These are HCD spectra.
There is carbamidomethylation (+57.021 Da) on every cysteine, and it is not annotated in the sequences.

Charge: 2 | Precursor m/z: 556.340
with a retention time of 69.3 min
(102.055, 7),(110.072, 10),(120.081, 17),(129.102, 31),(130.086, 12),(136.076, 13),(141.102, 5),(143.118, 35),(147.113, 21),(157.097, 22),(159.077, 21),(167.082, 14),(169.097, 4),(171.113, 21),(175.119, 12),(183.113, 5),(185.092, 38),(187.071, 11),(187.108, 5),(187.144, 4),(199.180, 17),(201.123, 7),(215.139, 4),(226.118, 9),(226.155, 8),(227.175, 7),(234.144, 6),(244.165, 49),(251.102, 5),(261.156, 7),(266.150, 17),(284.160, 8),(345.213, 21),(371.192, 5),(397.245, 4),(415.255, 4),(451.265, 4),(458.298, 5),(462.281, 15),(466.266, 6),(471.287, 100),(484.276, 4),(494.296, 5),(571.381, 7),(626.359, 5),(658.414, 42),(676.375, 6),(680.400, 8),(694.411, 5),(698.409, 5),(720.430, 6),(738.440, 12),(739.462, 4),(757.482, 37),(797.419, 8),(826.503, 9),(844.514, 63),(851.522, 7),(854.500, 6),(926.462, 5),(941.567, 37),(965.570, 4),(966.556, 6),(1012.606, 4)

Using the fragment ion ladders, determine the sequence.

Taking the precursor at m/z 556.340 with its charge of 2+, we get a neutral mass of 1110.665 Da.

The y series is read from the C-terminus and starts from water plus a proton (19.018):
y1 147.113: +128.095 = K
y2 244.165: +97.052 = P
y3 345.213: +101.048 = T
y4 458.298: +113.085 = L/I
y5 571.381: +113.083 = L/I
y6 658.414: +87.033 = S
y7 757.482: +99.068 = V
y8 844.514: +87.032 = S
y9 941.567: +97.053 = P
y10 1012.606: +71.039 = A
The gap from the last y ion to the whole peptide (MH+) is 99.07, which corresponds to V

Stepping through the b ions from the N-terminus, beginning from a proton (1.007):
b2 171.113: +170.106 = tentatively A + V, or G + L/I, order unknown
b? 965.570: +794.457 = residues left unassigned
End of the b ladder to MH+ - H2O: 128.09 = K

Matched peptide: VAPSVSLLTPK. Calculated mass: 1110.665 Da. The steps do not tell L from I, so the letters chosen there are not shown by the ladders.

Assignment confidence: 0.99
Fragment ions: y9²⁺ at 471.287; y8 at 844.514; y2 at 244.165; y6 at 658.414; int. PS at 185.092; y9 at 941.567; y7 at 757.482; a2 at 143.118; y1-H2O at 129.102; int. PS-CO at 157.097; y1 at 147.113; y3 at 345.213; b2 at 171.113; int. LL-CO at 199.180; int. PSV-H2O at 266.150; y9-H2O²⁺ at 462.281; int. PS-H2O at 167.082; y1-NH3 at 130.086; y8-H2O at 826.503; y2-H2O at 226.155; int. PSV at 284.160; int. LL at 227.175; int. SL at 201.123; y5 at 571.381; int. AP-CO at 141.102; int. PSVS at 371.192; int. SV at 187.108; y4 at 458.298; int. SL-H2O at 183.113; int. PSVSL at 484.276; b10 at 965.570; int. AP at 169.097; y10 at 1012.606; int. LT at 215.139; int. SLLT at 415.255; int. LT-CO at 187.144